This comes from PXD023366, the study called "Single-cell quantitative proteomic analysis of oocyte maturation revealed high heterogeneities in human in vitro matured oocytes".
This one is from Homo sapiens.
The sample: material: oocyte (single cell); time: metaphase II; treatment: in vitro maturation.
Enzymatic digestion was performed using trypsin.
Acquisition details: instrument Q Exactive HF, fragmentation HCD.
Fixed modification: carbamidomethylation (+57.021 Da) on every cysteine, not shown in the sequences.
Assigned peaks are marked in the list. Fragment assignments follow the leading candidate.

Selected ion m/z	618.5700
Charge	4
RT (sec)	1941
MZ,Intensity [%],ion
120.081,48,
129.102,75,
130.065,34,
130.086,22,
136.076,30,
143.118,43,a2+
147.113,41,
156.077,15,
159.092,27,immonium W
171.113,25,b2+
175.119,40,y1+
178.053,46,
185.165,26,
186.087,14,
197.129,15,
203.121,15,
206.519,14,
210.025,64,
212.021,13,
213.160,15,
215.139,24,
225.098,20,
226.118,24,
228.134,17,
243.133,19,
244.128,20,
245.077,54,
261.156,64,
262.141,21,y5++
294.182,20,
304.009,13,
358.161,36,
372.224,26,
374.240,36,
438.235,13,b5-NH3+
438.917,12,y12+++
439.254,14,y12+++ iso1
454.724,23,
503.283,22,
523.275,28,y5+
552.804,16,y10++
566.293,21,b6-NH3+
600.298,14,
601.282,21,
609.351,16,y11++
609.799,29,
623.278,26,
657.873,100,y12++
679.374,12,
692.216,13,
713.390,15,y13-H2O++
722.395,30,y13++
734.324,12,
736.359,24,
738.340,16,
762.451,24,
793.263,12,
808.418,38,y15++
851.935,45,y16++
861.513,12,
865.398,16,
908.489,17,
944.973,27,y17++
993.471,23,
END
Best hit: GLANVQWSGDEPLQRPVTPGGHR - very likely, 90%
Mods: none; Mass error: +1.8 ppm; Matched intensity: 31%; Cleavages seen: 10 of 22; Protein match: LisH domain-containing protein ARMC9 (ARMC9, Q7Z3E5); Position in protein: 638-660; Organism: Homo sapiens; Precursor neutral mass: 2470.251 Da; Order not shown by the fragments: G1-L2, A3-Q6, G9-D10, Q14-T18, P19-H22